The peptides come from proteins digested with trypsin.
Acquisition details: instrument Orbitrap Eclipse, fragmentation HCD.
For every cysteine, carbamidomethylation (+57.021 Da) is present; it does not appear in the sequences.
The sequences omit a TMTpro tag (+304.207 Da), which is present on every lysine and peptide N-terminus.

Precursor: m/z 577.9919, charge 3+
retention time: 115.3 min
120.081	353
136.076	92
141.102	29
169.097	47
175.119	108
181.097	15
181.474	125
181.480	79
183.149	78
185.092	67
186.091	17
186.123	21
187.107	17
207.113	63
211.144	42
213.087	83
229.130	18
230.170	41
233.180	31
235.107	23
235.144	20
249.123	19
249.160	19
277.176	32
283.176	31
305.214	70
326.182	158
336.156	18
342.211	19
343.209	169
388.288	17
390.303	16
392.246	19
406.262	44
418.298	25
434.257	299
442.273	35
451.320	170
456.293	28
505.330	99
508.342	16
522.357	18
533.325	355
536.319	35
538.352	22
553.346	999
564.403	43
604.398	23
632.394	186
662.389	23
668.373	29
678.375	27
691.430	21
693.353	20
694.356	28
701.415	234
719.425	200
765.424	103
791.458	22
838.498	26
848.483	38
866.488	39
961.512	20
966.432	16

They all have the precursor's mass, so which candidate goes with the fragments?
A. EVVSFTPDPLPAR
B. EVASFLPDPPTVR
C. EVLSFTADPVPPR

Answer: A, EVVSFTPDPLPAR. The b and y ions that match come to 12 for A, 3 for B and 4 for C.

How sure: confident
Explained peaks:
175.12,y1+
343.21,y3+
456.29,y4+
553.35,y5+
277.18,y5++
668.37,y6+
765.42,y7+
434.26,b1+
533.33,b2+
632.39,b3+
719.43,b4+
866.49,b5+
229.13,y2-NH3+
326.18,y3-NH3+
536.32,y5-NH3+
701.42,b4-H2O+
848.48,b5-H2O+
406.26,a1+
505.33,a2+
604.40,a3+
691.43,a4+
838.50,a5+
141.10,int PA-CO
169.10,int PA
183.15,int PL-CO
185.09,int PD-CO
187.11,int VS
207.11,int SF-CO
211.14,int PL
213.09,int PD
235.11,int SF
249.12,int FT
336.16,int SFT
120.08,F immonium
305.21,intact tag